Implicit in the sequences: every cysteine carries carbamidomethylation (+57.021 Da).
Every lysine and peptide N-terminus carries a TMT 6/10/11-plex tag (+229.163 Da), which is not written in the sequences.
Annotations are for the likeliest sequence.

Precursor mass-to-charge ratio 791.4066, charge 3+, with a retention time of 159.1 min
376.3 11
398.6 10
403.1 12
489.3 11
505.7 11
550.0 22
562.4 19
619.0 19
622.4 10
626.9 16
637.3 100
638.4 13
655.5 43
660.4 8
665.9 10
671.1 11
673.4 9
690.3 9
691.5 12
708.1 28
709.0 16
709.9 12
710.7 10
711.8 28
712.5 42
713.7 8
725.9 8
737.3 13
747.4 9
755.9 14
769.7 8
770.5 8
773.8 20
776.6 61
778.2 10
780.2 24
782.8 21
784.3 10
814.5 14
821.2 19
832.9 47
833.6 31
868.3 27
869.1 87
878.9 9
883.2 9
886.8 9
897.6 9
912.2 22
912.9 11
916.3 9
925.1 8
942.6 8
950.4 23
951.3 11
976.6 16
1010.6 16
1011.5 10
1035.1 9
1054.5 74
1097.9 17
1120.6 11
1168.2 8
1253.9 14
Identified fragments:
| m/z | ion |
|---|---|
| 403.1 | y(3) |
| 550.0 | y(4) |
| 637.3 | y(5) |
| 708.1 | y(6) |
| 821.2 | y(7) |
| 950.4 | y(8) |
| 1120.6 | y(10) |
| 784.3 | b(5) |
| 1010.6 | b(7) |
| 626.9 | b(9)(2+) |
| 655.5 | b(10)(2+) |
| 711.8 | b(11)(2+) |
| 776.6 | b(12)(2+) |
| 832.9 | b(13)(2+) |
| 912.2 | b(15)(2+) |
| 1054.5 | b(17)(2+) |
| 1097.9 | b(18)(2+) |
| 976.6 | b(16)-18(2+) |
| 638.4 | y(5) M+1 |
| 709.0 | y(6) M+1 |
| 951.3 | y(8) M+1 |
| 1011.5 | b(7) M+1 |
Best match: VLLDNPELEGLELASFHSC [99%]
Formula: C102[13C]4H167N24[15N]O34S
Error: +2.0 ppm
Bonds covered: 12 of 18
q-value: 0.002

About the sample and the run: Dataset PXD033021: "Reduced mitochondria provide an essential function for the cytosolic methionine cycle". Origin (species): Paratrimastix pyriformis. Sample details: material: cells; tmt channels: differential centrifugation subcellular fractions (LOPIT). Proteins were digested with trypsin. Fragmentation: CID; instrument: Orbitrap Fusion. MS2 resolution: low (0.5 m/z tolerance).